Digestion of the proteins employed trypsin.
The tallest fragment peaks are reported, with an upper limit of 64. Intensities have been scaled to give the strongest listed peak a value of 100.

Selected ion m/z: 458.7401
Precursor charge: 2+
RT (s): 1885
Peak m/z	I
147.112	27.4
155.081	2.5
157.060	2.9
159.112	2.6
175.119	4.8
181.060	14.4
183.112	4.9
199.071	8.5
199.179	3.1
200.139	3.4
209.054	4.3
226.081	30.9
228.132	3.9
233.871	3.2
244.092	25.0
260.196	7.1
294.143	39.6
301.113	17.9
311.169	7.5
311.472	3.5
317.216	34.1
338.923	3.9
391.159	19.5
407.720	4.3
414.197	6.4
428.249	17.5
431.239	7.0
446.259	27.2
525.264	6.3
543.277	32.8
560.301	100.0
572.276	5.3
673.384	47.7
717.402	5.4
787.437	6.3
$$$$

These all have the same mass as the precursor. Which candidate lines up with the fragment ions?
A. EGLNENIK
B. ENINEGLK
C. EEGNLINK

(B)

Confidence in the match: 99%
Ion assignments:
- 147.112: y1
- 200.139: int NI-CO
- 226.081: b2-H2O
- 228.132: int NI
- 244.092: b2
- 260.196: y2
- 301.113: int NEG
- 317.216: y3
- 414.197: int INEG
- 428.249: y4-H2O
- 446.259: y4
- 543.277: y5-NH3
- 560.301: y5
- 673.384: y6